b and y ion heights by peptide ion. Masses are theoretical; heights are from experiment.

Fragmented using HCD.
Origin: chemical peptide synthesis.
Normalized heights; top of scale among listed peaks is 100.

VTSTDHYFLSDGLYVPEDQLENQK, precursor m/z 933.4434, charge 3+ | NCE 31
moz:147.113, rel:16, label:y(1)
moz:195.111, rel:2, label:y(3)²⁺
moz:201.123, rel:19, label:b(2)
moz:275.171, rel:2, label:y(2)
moz:288.155, rel:1, label:b(3)
moz:316.174, rel:13, label:y(5)²⁺
moz:389.214, rel:5, label:y(3)
moz:476.214, rel:2, label:b(8)²⁺
moz:502.238, rel:2, label:y(8)²⁺
moz:504.230, rel:1, label:b(5)
moz:518.257, rel:4, label:y(4)
moz:532.756, rel:1, label:b(9)²⁺
moz:550.765, rel:36, label:y(9)²⁺
moz:576.272, rel:4, label:b(10)²⁺
moz:600.299, rel:7, label:y(10)²⁺
moz:631.341, rel:6, label:y(5)
moz:641.289, rel:2, label:b(6)
moz:662.296, rel:13, label:b(12)²⁺
moz:718.838, rel:2, label:b(13)²⁺
moz:759.400, rel:8, label:y(6)
moz:766.883, rel:1, label:y(13)²⁺
moz:804.352, rel:6, label:b(7)
moz:874.427, rel:16, label:y(7)
moz:898.430, rel:2, label:b(16)²⁺
moz:951.421, rel:8, label:b(8)
moz:1003.469, rel:11, label:y(8)
moz:1064.505, rel:17, label:b(9)
moz:1100.522, rel:100, label:y(9)
moz:1151.537, rel:3, label:b(10)
moz:1199.590, rel:6, label:y(10)
moz:1266.564, rel:2, label:b(11)
moz:1323.585, rel:18, label:b(12)
moz:1362.654, rel:5, label:y(11)
moz:1436.669, rel:21, label:b(13)
moz:1532.759, rel:1, label:y(13)
moz:1599.733, rel:4, label:b(14)
moz:1698.801, rel:2, label:b(15)

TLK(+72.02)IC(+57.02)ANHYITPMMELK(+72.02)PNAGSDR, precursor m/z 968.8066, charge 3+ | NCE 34
moz:175.119, rel:29, label:y(1)
moz:215.139, rel:7, label:b(2)
moz:290.146, rel:6, label:y(2)
moz:358.670, rel:7, label:y(7)²⁺
moz:415.255, rel:12, label:b(3)
moz:434.199, rel:4, label:y(4)
moz:458.728, rel:2, label:y(8)²⁺
moz:505.237, rel:4, label:y(5)
moz:528.339, rel:2, label:b(4)
moz:579.791, rel:2, label:y(10)²⁺
moz:619.279, rel:5, label:y(6)
moz:716.332, rel:100, label:y(7)
moz:916.448, rel:24, label:y(8)
moz:947.956, rel:3, label:y(16)²⁺
moz:1029.532, rel:16, label:y(9)
moz:1073.506, rel:3, label:y(18)²⁺
moz:1158.575, rel:18, label:y(10)
moz:1289.615, rel:14, label:y(11)
moz:1420.656, rel:4, label:y(12)
moz:1517.709, rel:11, label:y(13)
moz:1618.756, rel:5, label:y(14)

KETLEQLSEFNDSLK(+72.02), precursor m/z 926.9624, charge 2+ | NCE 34
moz:258.145, rel:45, label:b(2)
moz:359.193, rel:97, label:b(3)
moz:472.277, rel:35, label:b(4)
moz:601.319, rel:37, label:b(5)
moz:626.806, rel:5, label:y(10)²⁺
moz:660.328, rel:2, label:b(11)²⁺
moz:691.328, rel:8, label:y(11)²⁺
moz:747.870, rel:13, label:y(12)²⁺
moz:798.394, rel:37, label:y(13)²⁺
moz:924.431, rel:14, label:y(7)
moz:1252.606, rel:100, label:y(10)
moz:1319.648, rel:9, label:b(11)
moz:1381.648, rel:89, label:y(11)
moz:1494.732, rel:73, label:y(12)
moz:1595.780, rel:47, label:y(13)
moz:1724.823, rel:3, label:y(14)

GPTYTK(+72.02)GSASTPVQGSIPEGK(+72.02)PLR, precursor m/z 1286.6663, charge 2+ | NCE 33
moz:155.081, rel:5, label:b(2)
moz:175.119, rel:26, label:y(1)
moz:256.129, rel:12, label:b(3)
moz:385.256, rel:24, label:y(3)
moz:520.240, rel:4, label:b(5)
moz:585.372, rel:5, label:y(4)
moz:642.393, rel:28, label:y(5)
moz:720.356, rel:5, label:b(6)
moz:868.489, rel:100, label:y(7)
moz:935.447, rel:6, label:b(9)
moz:981.573, rel:10, label:y(8)
moz:1068.605, rel:7, label:y(9)
moz:1123.527, rel:7, label:b(11)
moz:1125.626, rel:31, label:y(10)
moz:1209.629, rel:6, label:y(22)²⁺
moz:1253.685, rel:21, label:y(11)
moz:1449.806, rel:86, label:y(13)
moz:1550.854, rel:18, label:y(14)
moz:1637.886, rel:24, label:y(15)
moz:1708.923, rel:11, label:y(16)
moz:1795.955, rel:7, label:y(17)
moz:1852.976, rel:24, label:y(18)